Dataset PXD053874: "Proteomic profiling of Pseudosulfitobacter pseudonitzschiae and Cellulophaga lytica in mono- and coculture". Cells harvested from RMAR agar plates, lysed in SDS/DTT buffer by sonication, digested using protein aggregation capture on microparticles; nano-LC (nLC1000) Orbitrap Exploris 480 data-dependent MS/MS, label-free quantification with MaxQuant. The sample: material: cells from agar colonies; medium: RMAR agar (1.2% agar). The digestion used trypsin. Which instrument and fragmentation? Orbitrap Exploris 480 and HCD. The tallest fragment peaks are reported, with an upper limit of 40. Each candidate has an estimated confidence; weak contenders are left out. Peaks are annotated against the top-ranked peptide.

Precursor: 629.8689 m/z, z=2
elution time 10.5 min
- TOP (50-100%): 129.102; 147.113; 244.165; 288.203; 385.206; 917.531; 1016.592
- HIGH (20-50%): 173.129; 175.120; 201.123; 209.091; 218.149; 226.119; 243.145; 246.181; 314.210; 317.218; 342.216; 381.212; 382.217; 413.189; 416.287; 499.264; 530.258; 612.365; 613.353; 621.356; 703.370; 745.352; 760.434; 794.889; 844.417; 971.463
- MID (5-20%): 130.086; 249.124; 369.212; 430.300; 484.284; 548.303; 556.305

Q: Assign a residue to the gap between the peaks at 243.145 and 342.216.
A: Here the gap is 99.071, a match for valine (V) with its residue mass of 99.068.

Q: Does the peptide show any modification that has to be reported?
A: No reportable modification.

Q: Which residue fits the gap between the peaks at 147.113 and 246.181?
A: That is a gap of 99.068, so it matches valine (V) (residue mass 99.068).

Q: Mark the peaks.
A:
y1 +K 147.11
y2 +V 246.18
y8 917.53
y9 +V 1016.59
b2 +NK 243.15
b3 +V 342.22
b5 +DV 556.31
y1-H2O 129.10
y1-NH3 130.09
b2-NH3 226.12
b10-NH3^2 548.30
p-NH3^2 621.36

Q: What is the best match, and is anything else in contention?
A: NKVDVKVETVK (prob. 90%)